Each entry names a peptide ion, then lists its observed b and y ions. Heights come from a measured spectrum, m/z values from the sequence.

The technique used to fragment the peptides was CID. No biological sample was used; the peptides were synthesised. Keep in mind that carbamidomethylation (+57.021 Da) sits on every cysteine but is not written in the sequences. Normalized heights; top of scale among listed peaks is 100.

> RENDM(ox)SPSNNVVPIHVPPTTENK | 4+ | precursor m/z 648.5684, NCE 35
261.156	1	y(2)
331.632	1	b(5)++
375.148	4	b(6)++
393.703	13	y(7)++
400.194	3	b(3)
411.559	1	y(11)+++
423.674	1	b(7)++
443.237	2	y(8)++
444.582	2	y(12)+++
467.190	3	b(8)++
477.605	1	y(13)+++
491.246	3	y(4)
511.767	5	y(9)++
515.221	11	b(4)
524.212	6	b(9)++
553.634	6	y(15)+++
568.309	2	y(10)++
569.602	3	b(15)+++
581.233	22	b(10)++
582.644	6	y(16)+++
592.294	6	y(5)
602.625	6	b(16)+++
614.995	51	y(17)+++
616.835	35	y(11)++
630.767	52	b(11)++
634.976	6	b(17)+++
662.256	7	b(5)
666.370	100	y(12)++
667.327	21	b(18)+++
680.302	8	b(12)++
689.346	2	y(6)
715.904	28	y(13)++
731.360	4	y(20)+++
749.288	24	b(6)
769.374	2	y(21)+++
772.925	23	y(14)++
777.706	2	b(21)+++
785.370	3	b(14)++
786.399	18	y(7)
829.947	15	y(15)++
846.341	2	b(7)
873.463	11	y(16)++
885.468	4	y(8)
903.434	5	b(16)++
921.989	15	y(17)++
933.373	3	b(8)
965.505	3	y(18)++
1022.527	1	y(9)
1047.416	1	b(9)

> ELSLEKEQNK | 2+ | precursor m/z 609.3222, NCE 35
243.134	10	b(2)
261.156	9	y(2)
323.680	2	y(5)++
330.166	9	b(3)
388.201	2	y(6)++
389.214	9	y(3)
415.219	2	b(7)++
443.250	1	b(4)
444.743	8	y(7)++
479.248	10	b(8)++
488.259	100	y(8)++
518.257	25	y(4)
536.269	5	b(9)++
544.801	45	y(9)++
572.293	6	b(5)
646.352	45	y(5)
700.388	2	b(6)
775.394	43	y(6)
829.430	13	b(7)
888.479	20	y(7)
957.489	14	b(8)
975.511	42	y(8)
1071.532	13	b(9)

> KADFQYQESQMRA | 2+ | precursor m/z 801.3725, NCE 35
246.156	4	y(2)
315.166	15	b(3)
377.197	9	y(3)
462.235	6	b(4)
505.255	13	y(4)
505.733	4	b(8)++
570.759	2	y(9)++
590.293	9	b(5)
592.287	54	y(5)
678.798	4	b(11)++
701.806	2	y(11)++
721.330	43	y(6)
737.325	24	y(12)++
753.357	19	b(6)
756.849	50	b(12)++
849.388	63	y(7)
881.415	9	b(7)
1010.458	22	b(8)
1012.452	100	y(8)
1097.490	6	b(9)
1140.510	43	y(9)
1225.548	7	b(10)
1287.579	61	y(10)
1356.589	6	b(11)
1402.606	33	y(11)
1473.643	31	y(12)

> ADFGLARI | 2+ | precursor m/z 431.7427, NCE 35
132.102	9	y(1)
187.071	17	b(2)
288.203	16	y(2)
334.140	23	b(3)
338.711	100	y(6)++
359.240	94	y(3)
366.195	45	b(7)++
391.161	14	b(4)
396.224	5	y(7)++
472.324	28	y(4)
504.245	45	b(5)
529.346	62	y(5)
575.282	8	b(6)
676.414	50	y(6)
731.383	34	b(7)
791.441	2	y(7)

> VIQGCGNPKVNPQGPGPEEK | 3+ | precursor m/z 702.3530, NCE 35
213.160	4	b(2)
328.666	2	y(6)++
341.218	8	b(3)
398.240	2	b(4)
469.733	27	y(9)++
477.745	2	b(9)++
526.754	6	y(10)++
558.270	3	b(5)
559.272	1	y(5)
576.288	3	y(11)++
584.301	5	b(11)++
615.292	1	b(6)
632.827	17	b(12)++
656.325	7	y(6)
688.862	19	y(13)++
713.346	9	y(7)
725.367	4	b(14)++
729.335	4	b(7)
745.884	4	y(14)++
774.394	28	y(15)++
841.405	2	y(8)
854.410	20	y(16)++
882.920	100	y(17)++
915.452	1	b(18)++
938.458	57	y(9)
946.950	79	y(18)++
954.483	2	b(9)
979.973	2	b(19)++
1003.492	2	y(19)++
1052.501	3	y(10)
1053.551	4	b(10)
1151.569	1	y(11)
1167.594	6	b(11)

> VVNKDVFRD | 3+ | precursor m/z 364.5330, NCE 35
199.144	9	b(2)
219.111	1	y(3)++
278.658	2	b(5)++
290.146	1	y(2)
328.192	2	b(6)++
390.206	1	y(6)++
437.214	9	y(3)
447.227	100	y(7)++
479.777	1	b(8)++
496.762	49	y(8)++
536.283	2	y(4)
556.309	2	b(5)
651.310	2	y(5)

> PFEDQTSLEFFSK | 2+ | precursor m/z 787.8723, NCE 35
234.145	5	y(2)
245.128	15	b(2)
374.171	20	b(3)
381.213	20	y(3)
489.198	54	b(4)
528.282	46	y(4)
601.290	5	y(10)++
617.257	20	b(5)
657.324	41	y(5)
665.812	5	y(11)++
718.304	10	b(6)
739.346	10	y(12)++
770.408	100	y(6)
805.336	15	b(7)
857.440	51	y(7)
918.420	7	b(8)
958.488	66	y(8)
1047.463	24	b(9)
1086.547	56	y(9)
1194.531	15	b(10)
1201.573	56	y(10)
1330.616	71	y(11)
1341.600	10	b(11)
1428.632	5	b(12)
1477.685	15	y(12)

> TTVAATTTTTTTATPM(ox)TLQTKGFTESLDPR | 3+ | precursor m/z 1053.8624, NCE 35
373.208	1	b(4)
387.199	1	y(3)
444.245	3	b(5)
500.283	1	y(4)
545.293	3	b(6)
575.299	1	y(10)++
587.315	3	y(5)
646.341	4	b(7)
689.852	5	y(12)++
716.357	4	y(6)
746.394	2	y(13)++
747.388	2	b(8)
796.918	4	y(14)++
817.405	10	y(7)
848.436	2	b(9)
870.435	3	y(15)++
918.962	93	y(16)++
949.484	3	b(10)
964.473	5	y(8)
969.485	100	y(17)++
1005.004	67	y(18)++
1021.495	22	y(9)
1098.557	4	b(22)++
1106.052	61	y(20)++
1149.590	1	y(10)
1151.579	3	b(12)
1156.576	59	y(21)++
1172.091	2	b(23)++
1207.099	71	y(22)++
1222.616	5	b(13)
1250.638	4	y(11)
1257.623	70	y(23)++
1287.136	14	b(25)++
1308.147	49	y(24)++
1323.664	8	b(14)
1358.671	49	y(25)++
1378.696	11	y(12)
1387.194	5	b(27)++
1394.189	30	y(26)++
1420.717	2	b(15)
1429.708	18	y(27)++
1444.708	39	b(28)++
1479.242	4	y(28)++
1668.800	2	b(17)
1909.942	1	b(19)

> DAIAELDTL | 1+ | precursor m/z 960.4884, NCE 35
300.155	1	b(3)
371.193	2	b(4)
461.261	1	y(4)
500.235	12	b(5)
590.303	5	y(5)
613.319	27	b(6)
661.340	9	y(6)
728.346	28	b(7)
774.424	5	y(7)
829.394	100	b(8)

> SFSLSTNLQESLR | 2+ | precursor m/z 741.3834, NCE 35
235.108	6	b(2)
288.203	7	y(2)
322.140	10	b(3)
373.214	1	y(6)++
375.235	27	y(3)
435.224	8	b(4)
504.278	56	y(4)
522.256	8	b(5)
524.275	5	y(9)++
580.817	10	y(10)++
623.304	6	b(6)
624.333	45	y(11)++
632.336	60	y(5)
697.867	6	y(12)++
745.420	4	y(6)
850.430	18	b(8)
859.463	45	y(7)
960.511	61	y(8)
978.489	17	b(9)
1047.543	100	y(9)
1107.532	17	b(10)
1160.627	14	y(10)
1194.564	8	b(11)
1247.659	12	y(11)
1307.648	8	b(12)

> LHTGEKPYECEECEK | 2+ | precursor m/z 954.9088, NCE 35
436.186	9	y(3)
492.176	4	y(7)++
528.261	35	b(9)++
538.262	22	b(5)
565.229	17	y(4)
608.277	17	b(10)++
666.357	17	b(6)
686.281	13	y(10)++
750.803	9	y(11)++
817.335	13	b(13)++
829.837	61	y(13)++
854.302	9	y(6)
881.856	39	b(14)++
898.367	26	y(14)++
1055.516	9	b(9)
1146.408	9	y(8)
1243.461	100	y(9)
1344.589	22	b(11)
1371.556	43	y(10)
1473.631	17	b(12)
1557.620	30	y(12)
1633.662	9	b(13)
1658.667	26	y(13)

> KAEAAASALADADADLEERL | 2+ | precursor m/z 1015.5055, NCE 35
400.219	4	b(4)
417.246	8	y(3)
442.745	4	b(10)++
471.256	7	b(5)
500.259	6	b(11)++
535.777	4	b(12)++
542.293	9	b(6)
546.288	11	y(4)
593.291	2	b(13)++
609.286	2	y(11)++
628.810	3	b(14)++
629.325	6	b(7)
659.372	12	y(5)
686.323	2	b(15)++
700.362	12	b(8)
701.346	7	y(13)++
742.865	6	b(16)++
744.862	5	y(14)++
774.399	6	y(6)
780.381	1	y(15)++
807.386	6	b(17)++
813.446	23	b(9)
815.900	5	y(16)++
845.436	19	y(7)
851.418	2	y(17)++
871.908	3	b(18)++
884.484	93	b(10)
915.939	5	y(18)++
949.958	100	b(19)++
951.458	20	y(19)++
960.463	12	y(8)
999.511	18	b(11)
1031.500	22	y(9)
1070.548	6	b(12)
1146.527	24	y(10)
1185.575	14	b(13)
1217.564	27	y(11)
1256.612	3	b(14)
1330.649	18	y(12)
1371.639	11	b(15)
1401.686	11	y(13)
1484.723	5	b(16)
1488.718	9	y(14)
1559.755	11	y(15)
1613.765	2	b(17)
1630.792	3	y(16)
1701.829	3	y(17)
1901.909	2	y(19)